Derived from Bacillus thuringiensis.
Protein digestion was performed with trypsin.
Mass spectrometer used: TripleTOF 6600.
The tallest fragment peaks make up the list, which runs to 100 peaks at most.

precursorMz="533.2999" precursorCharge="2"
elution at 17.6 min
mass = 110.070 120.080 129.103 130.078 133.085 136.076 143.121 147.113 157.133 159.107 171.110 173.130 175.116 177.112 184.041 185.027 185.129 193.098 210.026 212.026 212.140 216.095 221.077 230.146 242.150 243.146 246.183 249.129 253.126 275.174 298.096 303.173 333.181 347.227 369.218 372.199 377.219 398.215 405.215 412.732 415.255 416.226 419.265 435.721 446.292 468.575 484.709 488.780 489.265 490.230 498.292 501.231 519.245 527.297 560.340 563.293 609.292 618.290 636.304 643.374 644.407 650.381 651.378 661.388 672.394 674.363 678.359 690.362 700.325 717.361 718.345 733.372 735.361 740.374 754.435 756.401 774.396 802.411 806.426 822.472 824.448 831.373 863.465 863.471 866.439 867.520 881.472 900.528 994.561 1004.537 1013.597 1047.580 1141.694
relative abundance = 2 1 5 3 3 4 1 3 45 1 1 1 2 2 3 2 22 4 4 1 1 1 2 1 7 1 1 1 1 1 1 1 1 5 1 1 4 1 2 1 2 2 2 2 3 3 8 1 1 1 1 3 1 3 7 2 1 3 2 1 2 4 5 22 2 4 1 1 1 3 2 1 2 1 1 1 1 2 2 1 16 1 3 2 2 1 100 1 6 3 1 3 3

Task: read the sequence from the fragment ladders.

From precursor m/z 533.2999 and charge 2+, the neutral mass comes to 1064.585 Da.

y series, read from the C-terminus, beginning at water plus a proton (19.018):
y1 147.113: +128.095 = K
y2 246.183: +99.070 = V
y3 347.227: +101.044 = T
y4 446.292: +99.065 = V
y5 560.340: +114.048 = N
y6 661.388: +101.048 = T
y7 824.448: +163.060 = Y
y8 881.472: +57.024 = G
y9 994.561: +113.089 = L/I
The whole peptide (MH+) lies 71.03 above the last y ion, matching A

Reading from the N-terminal end, the b series starts at a proton (1.007):
b2 185.129: +184.122 = possibly A + L/I (order not shown)
b3 242.150: +57.021 = G
b4 405.215: +163.065 = Y

The matching sequence is ALGYTNVTVK, which has a calculated mass of 1064.587 Da. The masses do not tell L from I, so that choice is not read from the ladders.

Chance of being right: 99%
Assignments: 881.472 (y8), 157.133 (a2), 185.129 (b2), 661.388 (y6), 824.448 (y7), 242.150 (b3), 560.340 (y5), 994.561 (y9), 347.227 (y3), 129.103 (y1-H2O), 377.219 (a4), 136.076 (immonium Y), 147.113 (y1), 863.465 (y8-H2O), 446.292 (y4), 405.215 (b4), 806.426 (y7-H2O), 802.411 (b8-H2O), 488.780 (y9-H2O 2+), 246.183 (y2), 489.265 (y9-NH3 2+), 412.732 (y7 2+), 643.374 (y6-H2O)